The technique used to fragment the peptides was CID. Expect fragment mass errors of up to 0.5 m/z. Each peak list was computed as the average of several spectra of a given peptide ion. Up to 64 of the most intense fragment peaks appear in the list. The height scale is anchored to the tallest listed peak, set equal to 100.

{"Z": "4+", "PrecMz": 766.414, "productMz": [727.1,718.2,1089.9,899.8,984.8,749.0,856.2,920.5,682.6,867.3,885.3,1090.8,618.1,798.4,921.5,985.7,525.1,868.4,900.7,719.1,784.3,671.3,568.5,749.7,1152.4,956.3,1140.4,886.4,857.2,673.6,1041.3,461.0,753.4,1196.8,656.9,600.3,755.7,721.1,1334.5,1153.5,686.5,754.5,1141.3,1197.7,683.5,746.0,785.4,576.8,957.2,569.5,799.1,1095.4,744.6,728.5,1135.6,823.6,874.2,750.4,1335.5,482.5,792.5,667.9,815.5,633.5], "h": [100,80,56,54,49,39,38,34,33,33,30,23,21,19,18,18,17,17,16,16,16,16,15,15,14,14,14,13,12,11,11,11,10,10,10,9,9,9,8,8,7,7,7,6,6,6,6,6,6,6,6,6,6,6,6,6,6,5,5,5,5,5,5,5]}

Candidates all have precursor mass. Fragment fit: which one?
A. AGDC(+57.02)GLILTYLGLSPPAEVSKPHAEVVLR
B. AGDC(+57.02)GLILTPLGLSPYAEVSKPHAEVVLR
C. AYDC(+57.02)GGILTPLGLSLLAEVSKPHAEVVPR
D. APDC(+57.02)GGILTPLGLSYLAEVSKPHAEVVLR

The answer is APDC(+57.02)GGILTPLGLSYLAEVSKPHAEVVLR, option D.

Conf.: very high
Labelled peaks: [(461.0, "y8++"), (525.1, "y9++"), (568.5, "y10++"), (600.3, "y16+++"), (618.1, "y11++"), (656.9, "y18+++"), (667.9, "b14-H2O++"), (671.3, "b7+"), (682.6, "y12++"), (686.5, "y6+"), (718.2, "y13++"), (727.1, "y20+++"), (784.3, "b8+"), (785.4, "b8+ isotope"), (798.4, "y22+++"), (823.6, "y7+"), (856.2, "y15++"), (867.3, "b9-H2O+"), (868.4, "b9-H2O+ isotope"), (885.3, "b9+"), (886.4, "b9+ isotope"), (899.8, "y16++"), (920.5, "y8+"), (921.5, "y8+ isotope"), (956.3, "y17++"), (984.8, "y18++"), (1041.3, "y19++"), (1089.9, "y20++"), (1095.4, "b11+"), (1135.6, "y10+"), (1140.4, "y21++"), (1152.4, "b12+"), (1153.5, "b12+ isotope"), (1196.8, "y22++")]